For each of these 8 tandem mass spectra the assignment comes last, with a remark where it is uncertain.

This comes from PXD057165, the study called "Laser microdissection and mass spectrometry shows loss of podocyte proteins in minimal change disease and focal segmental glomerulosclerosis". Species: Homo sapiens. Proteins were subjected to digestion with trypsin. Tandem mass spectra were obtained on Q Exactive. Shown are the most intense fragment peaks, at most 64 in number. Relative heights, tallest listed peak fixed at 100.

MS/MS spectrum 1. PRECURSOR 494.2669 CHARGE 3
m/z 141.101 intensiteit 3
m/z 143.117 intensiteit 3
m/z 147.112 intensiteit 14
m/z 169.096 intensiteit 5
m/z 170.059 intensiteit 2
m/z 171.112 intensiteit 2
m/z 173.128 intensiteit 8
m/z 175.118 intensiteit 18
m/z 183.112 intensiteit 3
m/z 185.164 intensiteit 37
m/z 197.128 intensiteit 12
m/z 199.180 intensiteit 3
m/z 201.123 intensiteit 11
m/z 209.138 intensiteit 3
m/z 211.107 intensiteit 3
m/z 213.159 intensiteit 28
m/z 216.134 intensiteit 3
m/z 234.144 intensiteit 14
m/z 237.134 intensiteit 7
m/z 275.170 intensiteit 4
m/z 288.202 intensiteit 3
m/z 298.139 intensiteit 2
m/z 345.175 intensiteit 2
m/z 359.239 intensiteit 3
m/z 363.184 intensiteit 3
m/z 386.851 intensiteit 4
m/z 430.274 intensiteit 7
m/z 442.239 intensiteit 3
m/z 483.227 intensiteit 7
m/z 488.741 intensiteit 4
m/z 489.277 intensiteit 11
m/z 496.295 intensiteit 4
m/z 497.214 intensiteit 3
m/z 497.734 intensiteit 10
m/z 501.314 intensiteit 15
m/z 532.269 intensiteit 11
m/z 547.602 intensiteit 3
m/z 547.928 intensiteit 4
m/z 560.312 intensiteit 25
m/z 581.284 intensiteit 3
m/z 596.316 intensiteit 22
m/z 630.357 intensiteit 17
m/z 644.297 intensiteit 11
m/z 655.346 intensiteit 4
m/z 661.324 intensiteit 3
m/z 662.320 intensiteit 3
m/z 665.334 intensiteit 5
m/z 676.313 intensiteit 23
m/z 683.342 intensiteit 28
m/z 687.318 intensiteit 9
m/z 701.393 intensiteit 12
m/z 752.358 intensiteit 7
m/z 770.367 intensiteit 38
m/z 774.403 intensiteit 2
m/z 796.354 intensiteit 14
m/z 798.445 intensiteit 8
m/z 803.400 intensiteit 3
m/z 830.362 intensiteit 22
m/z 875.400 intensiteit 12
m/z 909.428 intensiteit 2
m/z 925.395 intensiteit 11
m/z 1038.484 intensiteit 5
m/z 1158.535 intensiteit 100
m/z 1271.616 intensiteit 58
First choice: [+57.0215]-RVEPGSPAEAAALR, 0.70; or another sequence or form, 0.30
Identified fragments:
- 683.342: b6
- 596.316: b5
- 175.118: y1
- 630.357: y6
- 501.314: y5
- 701.393: y7
- 798.445: y8
- 430.274: y4
- 665.334: b6-H2O
- 655.346: a6
- 288.202: y2
- 359.239: y3
- 442.239: b3

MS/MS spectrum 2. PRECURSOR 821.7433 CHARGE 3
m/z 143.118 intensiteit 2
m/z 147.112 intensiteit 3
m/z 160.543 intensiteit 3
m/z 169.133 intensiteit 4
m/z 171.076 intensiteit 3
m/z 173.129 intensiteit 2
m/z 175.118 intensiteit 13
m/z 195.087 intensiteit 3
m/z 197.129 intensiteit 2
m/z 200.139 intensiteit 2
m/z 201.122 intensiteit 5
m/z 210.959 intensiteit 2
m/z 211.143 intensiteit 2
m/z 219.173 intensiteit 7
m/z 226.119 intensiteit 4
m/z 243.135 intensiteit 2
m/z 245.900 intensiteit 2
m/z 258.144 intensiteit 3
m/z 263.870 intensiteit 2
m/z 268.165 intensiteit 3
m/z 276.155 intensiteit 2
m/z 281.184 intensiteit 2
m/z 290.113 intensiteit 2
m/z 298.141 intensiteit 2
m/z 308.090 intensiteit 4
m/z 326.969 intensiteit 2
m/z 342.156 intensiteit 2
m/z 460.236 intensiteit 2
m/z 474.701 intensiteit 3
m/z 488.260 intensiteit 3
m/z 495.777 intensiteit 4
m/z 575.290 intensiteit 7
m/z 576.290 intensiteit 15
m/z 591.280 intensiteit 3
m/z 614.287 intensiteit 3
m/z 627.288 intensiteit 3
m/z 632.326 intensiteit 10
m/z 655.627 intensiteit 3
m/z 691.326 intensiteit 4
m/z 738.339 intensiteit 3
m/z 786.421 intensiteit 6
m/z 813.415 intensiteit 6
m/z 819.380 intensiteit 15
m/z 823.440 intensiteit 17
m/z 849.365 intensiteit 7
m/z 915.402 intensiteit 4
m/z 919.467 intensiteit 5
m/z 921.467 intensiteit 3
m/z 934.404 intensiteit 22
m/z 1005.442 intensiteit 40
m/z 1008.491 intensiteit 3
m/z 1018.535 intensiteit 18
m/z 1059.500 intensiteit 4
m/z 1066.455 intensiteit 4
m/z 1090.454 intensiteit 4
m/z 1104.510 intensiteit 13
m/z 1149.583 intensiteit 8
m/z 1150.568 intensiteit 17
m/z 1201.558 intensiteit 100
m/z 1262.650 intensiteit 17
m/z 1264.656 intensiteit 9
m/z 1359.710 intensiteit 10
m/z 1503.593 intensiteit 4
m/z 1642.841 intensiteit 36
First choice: FTDHLK[+14.0157]YVMLPVADQDQC[+57.0215]IR, 0.85; or another sequence or form, 0.15
Chemical formula: C109H171N29O32S2
Calculated mass: 2462.2086 Da
Share of listed intensity explained: 59%
Order taken from the database: F1-L5, K6-Y7, C18-I19
Identified fragments:
- 1201.558: y10
- 1005.442: y8
- 934.404: y7
- 1018.535: b8
- 1262.650: b10
- 819.380: y6
- 576.290: y4
- 175.118: y1
- 1104.510: y9
- 1359.710: b11
- 1149.583: b9
- 575.290: b9++
- 919.467: b7
- 169.133: int PV-CO
- 691.326: y5
- 1008.491: b17++
- 614.287: b5
- 268.165: int PVA
- 460.236: b7++
- 197.129: int PV
- 211.143: int LP

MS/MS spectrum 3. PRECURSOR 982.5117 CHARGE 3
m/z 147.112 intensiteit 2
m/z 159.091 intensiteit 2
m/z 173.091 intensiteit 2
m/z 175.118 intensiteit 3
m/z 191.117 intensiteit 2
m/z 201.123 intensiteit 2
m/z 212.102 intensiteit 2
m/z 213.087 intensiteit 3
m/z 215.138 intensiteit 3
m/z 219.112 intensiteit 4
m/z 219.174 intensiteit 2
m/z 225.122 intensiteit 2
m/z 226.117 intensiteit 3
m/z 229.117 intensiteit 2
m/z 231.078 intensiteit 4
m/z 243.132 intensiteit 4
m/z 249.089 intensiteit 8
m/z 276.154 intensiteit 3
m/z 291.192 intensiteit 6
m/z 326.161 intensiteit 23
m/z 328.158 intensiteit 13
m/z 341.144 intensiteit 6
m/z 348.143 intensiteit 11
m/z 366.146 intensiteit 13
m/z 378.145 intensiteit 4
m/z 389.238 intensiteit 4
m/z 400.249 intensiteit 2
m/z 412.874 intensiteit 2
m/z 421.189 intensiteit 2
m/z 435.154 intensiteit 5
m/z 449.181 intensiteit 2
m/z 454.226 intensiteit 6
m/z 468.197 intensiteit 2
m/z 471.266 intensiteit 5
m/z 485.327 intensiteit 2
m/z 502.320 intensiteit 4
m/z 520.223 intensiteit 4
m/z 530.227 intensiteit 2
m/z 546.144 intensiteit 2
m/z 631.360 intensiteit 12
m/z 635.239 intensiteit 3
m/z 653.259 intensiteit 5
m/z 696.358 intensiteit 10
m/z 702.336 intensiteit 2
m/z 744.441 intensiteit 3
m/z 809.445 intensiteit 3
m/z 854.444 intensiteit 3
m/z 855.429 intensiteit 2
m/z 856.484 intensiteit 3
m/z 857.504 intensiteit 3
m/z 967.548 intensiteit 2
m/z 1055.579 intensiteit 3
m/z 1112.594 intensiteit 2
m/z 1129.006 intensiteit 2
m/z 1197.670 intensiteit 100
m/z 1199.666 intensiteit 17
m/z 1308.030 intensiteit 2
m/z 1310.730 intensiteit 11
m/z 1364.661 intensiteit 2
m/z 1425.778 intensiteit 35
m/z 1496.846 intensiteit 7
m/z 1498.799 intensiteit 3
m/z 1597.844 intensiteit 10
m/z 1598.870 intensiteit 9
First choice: PEEISVTVKAFM[+15.9949]TADLPNELIELLEK, 0.85; or P[+15.9949]EEISVTVKAFMTADLPNELIELLEK, 0.05
Chemical formula: C132H217N29O44S
Calculated mass: 2944.5355 Da
Share of listed intensity explained: 58%
Order taken from the database: P1-V8, K9-M12, T13-A14, D15-L16, P17-L20
Identified fragments, assuming the first:
- 1197.670: y10
- 1425.778: y12
- 366.146: int AFM[+15.9949]
- 631.360: y5
- 696.358: int PNELIE
- 1597.844: y14
- 249.089: int M[+15.9949]T
- 454.226: int LPNE
- 341.144: int PNE
- 435.154: int M[+15.9949]TAD
- 502.320: y4
- 389.238: y3
- 243.132: int EI
- 219.112: int AF
- 231.078: int M[+15.9949]T-H2O
- 215.138: int EI-CO
- 744.441: y6
- 276.154: y2
- 147.112: y1
- 229.117: int DL
- 201.123: int IS
- 212.102: int PN
- 855.429: b8
- 173.091: int TA
- 191.117: int AF-CO
- 225.122: int EI-H2O

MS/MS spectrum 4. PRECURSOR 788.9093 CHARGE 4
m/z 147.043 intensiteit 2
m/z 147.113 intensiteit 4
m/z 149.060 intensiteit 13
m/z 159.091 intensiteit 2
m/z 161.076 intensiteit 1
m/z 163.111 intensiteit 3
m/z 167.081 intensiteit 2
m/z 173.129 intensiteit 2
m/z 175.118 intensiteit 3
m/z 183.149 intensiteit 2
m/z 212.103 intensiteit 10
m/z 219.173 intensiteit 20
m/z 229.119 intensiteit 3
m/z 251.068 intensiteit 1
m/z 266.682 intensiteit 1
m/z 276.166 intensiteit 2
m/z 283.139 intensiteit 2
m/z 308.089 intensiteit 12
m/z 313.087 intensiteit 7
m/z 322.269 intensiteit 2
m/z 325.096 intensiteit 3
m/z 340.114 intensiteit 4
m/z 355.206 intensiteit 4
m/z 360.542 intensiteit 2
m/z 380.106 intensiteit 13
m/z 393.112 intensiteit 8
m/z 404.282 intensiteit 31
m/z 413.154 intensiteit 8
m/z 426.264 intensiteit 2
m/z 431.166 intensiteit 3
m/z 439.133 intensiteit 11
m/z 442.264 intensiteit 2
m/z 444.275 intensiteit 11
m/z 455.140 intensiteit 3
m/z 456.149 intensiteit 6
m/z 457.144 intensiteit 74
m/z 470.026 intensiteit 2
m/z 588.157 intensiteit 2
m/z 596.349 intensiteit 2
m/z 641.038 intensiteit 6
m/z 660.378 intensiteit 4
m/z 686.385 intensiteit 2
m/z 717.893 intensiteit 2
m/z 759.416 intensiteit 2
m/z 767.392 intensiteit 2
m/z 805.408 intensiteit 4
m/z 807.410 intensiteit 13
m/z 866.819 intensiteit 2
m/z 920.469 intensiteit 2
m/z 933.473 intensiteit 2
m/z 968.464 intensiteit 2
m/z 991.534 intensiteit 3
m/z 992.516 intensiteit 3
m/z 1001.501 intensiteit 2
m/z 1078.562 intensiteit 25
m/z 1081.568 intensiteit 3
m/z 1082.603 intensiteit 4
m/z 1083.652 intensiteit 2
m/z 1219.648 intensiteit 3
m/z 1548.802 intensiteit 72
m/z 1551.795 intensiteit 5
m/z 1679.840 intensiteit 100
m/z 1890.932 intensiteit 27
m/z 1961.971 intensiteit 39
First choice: no reliable match

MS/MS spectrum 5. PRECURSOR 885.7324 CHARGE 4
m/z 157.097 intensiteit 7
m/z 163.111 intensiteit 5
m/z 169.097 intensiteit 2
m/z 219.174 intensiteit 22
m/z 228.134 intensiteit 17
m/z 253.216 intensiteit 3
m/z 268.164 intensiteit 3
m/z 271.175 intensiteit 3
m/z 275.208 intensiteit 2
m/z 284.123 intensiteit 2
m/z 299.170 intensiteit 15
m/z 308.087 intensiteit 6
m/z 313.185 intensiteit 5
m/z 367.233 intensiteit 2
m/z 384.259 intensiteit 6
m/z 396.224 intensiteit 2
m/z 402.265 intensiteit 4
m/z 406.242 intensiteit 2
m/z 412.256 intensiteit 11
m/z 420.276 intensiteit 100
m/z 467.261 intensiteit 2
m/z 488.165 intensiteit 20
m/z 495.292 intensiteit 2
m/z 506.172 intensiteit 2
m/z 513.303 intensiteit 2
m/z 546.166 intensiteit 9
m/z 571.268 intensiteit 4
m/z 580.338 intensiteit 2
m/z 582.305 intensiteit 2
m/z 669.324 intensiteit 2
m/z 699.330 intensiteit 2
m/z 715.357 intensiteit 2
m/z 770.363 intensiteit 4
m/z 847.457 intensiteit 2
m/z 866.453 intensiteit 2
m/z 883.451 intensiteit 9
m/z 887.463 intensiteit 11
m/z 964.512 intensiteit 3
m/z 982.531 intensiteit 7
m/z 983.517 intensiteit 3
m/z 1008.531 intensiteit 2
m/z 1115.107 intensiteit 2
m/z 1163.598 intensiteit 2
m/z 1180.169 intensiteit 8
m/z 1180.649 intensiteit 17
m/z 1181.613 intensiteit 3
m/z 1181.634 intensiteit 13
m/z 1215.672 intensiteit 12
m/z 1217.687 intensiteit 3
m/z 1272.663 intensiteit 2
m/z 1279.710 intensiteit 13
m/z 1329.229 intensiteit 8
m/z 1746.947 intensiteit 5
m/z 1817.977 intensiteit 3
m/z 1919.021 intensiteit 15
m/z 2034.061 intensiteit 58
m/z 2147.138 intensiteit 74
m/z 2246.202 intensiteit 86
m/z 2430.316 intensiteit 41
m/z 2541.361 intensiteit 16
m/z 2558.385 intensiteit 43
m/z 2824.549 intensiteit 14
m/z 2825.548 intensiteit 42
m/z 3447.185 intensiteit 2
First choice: GVAALTSDPAVQAIVLDTASDVLDK[+14.0157]ASSLIEEAKK, 0.35; or GVAALTSDPAVQAIVLDTASDVLDKASSLIE[+14.0157]EAKK, 0.10; or GVAALTSDPAVQAIVLDTASDVLDKASSLIEE[+14.0157]AKK, 0.10; or GVAALTSDPAVQAIVLDTASD[+14.0157]VLDKASSLIEEAKK, 0.10; or another sequence or form, 0.35
Identified fragments, assuming the first:
- 2246.202: y21
- 2147.138: y20
- 2034.061: y19
- 2558.385: y24
- 2825.548: y27
- 2430.316: y23
- 228.134: b3
- 2541.361: y24-NH3
- 299.170: b4
- 1919.021: y18
- 1279.710: y24++
- 1215.672: y23++
- 412.256: b5
- 883.451: b10
- 1329.229: y25++
- 982.531: b11
- 157.097: b2
- 384.259: a5
- 1746.947: y16
- 313.185: int QAI
- 1181.613: b13
- 1817.977: y17
- 268.164: int PAV
- 964.512: b11-H2O
- 271.175: a4
- 495.292: b6-H2O
- 467.261: int PAVQA
- 396.224: int PAVQ
- 284.123: int DPA
- 169.097: int PA
- 1008.531: y19-H2O++
- 513.303: b6
- 1163.598: b13-H2O
- 275.208: y2
- 1115.107: y21-NH3++
- 715.357: b8

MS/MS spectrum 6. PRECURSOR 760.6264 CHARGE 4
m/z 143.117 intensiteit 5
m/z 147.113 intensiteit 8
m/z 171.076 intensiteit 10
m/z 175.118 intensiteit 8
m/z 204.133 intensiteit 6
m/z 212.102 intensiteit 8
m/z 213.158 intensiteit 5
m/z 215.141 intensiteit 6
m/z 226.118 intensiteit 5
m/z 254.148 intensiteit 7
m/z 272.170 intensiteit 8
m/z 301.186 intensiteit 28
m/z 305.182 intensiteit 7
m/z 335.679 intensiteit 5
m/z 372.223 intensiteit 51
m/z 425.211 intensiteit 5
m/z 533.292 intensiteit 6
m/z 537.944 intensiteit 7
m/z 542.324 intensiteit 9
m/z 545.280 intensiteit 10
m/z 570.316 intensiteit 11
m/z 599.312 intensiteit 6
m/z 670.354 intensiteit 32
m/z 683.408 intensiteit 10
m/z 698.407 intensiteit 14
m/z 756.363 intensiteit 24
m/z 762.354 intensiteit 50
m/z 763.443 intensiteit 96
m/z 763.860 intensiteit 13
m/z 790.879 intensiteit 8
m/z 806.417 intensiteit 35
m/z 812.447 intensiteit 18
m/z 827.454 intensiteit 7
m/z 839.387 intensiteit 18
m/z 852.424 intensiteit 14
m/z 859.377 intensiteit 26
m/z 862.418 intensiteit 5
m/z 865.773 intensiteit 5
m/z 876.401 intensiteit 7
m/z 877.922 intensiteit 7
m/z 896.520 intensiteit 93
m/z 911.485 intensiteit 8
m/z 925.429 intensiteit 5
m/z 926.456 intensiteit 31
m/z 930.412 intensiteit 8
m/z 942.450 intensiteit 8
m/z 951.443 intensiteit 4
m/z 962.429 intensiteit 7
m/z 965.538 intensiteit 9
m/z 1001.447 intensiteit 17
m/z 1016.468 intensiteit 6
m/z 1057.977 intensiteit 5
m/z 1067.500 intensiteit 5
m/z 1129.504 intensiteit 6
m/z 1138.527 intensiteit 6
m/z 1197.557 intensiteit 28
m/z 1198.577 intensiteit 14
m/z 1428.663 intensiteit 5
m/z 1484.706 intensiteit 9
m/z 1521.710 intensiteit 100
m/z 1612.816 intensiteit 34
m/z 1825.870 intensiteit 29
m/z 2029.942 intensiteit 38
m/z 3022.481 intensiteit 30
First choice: EK[+14.0157]VAQLEAQC[+57.0215]QEPC[+57.0215]KDTVQIHDITGK, 0.30; or E[+14.0157]KVAQLEAQC[+57.0215]QEPC[+57.0215]KDTVQIHDITGK, 0.10; or another sequence or form, 0.60
Identified fragments, assuming the first:
- 2029.942: b17
- 806.417: y14++
- 670.354: y6
- 926.456: y16-NH3++
- 756.363: p-NH3++++
- 812.447: b7
- 570.316: b5
- 683.408: b6
- 542.324: a5
- 911.485: y8
- 147.113: y1
- 254.148: b2-H2O
- 537.944: y14+++
- 305.182: y3
- 533.292: y5
- 204.133: y2
- 1428.663: b12
- 335.679: y6++
- 862.418: y15-NH3++

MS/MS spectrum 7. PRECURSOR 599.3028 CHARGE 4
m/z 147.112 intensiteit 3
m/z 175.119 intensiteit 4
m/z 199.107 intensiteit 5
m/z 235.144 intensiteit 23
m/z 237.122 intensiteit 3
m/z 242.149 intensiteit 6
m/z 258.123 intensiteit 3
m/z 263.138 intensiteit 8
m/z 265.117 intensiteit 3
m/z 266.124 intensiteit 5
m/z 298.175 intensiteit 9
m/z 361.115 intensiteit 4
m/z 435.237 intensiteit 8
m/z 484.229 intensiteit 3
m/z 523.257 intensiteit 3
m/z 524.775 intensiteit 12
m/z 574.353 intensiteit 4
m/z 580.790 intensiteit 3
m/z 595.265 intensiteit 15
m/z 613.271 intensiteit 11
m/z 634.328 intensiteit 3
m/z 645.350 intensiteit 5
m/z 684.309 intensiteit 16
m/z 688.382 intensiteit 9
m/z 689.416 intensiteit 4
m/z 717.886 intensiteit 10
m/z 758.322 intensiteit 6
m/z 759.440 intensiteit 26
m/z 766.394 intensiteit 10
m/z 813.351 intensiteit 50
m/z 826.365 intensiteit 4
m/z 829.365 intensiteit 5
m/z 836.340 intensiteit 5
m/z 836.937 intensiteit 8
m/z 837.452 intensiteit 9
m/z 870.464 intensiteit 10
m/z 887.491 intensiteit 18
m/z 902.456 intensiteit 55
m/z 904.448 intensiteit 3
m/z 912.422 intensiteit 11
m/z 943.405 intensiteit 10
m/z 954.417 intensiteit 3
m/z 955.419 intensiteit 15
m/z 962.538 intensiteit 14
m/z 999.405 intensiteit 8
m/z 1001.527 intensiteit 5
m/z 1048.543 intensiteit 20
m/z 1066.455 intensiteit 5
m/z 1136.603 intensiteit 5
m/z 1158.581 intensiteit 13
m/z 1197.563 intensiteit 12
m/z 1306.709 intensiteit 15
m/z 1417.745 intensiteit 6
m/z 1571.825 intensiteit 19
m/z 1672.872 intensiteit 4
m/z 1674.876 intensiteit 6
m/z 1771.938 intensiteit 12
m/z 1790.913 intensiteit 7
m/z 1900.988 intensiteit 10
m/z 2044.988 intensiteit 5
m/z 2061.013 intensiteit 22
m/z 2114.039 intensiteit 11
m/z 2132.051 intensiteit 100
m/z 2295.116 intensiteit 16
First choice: VYAC[+57.0215]EVTHQGLSSPVTK[+14.0157]SFNR, 0.70; or another sequence or form, 0.30
Identified fragments:
- 2132.051: y19
- 235.144: a2
- 2061.013: y18
- 1571.825: y14
- 2295.116: y20
- 1306.709: y12
- 962.538: y8
- 1771.938: y16
- 2114.039: y19-H2O
- 717.886: y13++
- 1900.988: y17
- 298.175: int PVT
- 263.138: b2
- 836.937: y15++
- 1417.745: y13-NH3
- 1136.603: y10
- 645.350: y12-NH3++
- 175.119: y1
- 361.115: int AC[+57.0215]E
- 1672.872: y15
- 523.257: y4
- 634.328: y17+++

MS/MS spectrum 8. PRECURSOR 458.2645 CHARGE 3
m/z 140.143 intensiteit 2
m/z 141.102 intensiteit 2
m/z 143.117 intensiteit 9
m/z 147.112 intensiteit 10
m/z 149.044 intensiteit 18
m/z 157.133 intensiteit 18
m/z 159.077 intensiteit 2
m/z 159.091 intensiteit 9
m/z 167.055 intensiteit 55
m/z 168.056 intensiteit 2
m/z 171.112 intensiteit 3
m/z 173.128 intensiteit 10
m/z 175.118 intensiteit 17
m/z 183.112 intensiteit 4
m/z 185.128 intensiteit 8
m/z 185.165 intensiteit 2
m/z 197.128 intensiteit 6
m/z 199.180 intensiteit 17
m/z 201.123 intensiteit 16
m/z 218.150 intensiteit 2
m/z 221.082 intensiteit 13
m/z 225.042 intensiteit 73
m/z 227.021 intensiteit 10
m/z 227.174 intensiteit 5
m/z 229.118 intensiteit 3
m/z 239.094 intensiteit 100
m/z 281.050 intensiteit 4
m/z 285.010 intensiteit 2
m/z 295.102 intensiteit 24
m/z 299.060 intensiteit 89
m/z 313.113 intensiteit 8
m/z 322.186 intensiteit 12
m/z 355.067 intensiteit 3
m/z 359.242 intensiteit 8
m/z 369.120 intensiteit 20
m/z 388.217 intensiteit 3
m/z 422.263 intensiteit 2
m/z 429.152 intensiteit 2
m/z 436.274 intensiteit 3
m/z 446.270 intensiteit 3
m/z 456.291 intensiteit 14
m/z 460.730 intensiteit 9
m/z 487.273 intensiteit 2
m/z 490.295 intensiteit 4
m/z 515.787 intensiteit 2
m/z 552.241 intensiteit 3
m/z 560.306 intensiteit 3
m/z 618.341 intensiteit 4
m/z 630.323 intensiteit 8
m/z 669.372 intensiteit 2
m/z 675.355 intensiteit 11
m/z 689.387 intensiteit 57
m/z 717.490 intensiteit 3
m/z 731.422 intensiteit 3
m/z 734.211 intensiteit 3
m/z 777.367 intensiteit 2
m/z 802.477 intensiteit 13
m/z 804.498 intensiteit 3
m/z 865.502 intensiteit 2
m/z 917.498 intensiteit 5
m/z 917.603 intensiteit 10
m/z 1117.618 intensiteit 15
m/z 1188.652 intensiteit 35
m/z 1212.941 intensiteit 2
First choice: ALASIDSK[+14.0157]LNQAK, 0.80; or another sequence or form, 0.20
Identified fragments:
- 1188.652: y11
- 157.133: a2
- 201.123: y2-NH3
- 1117.618: y10
- 802.477: y7
- 147.112: y1
- 185.128: b2
- 917.498: y8
- 218.150: y2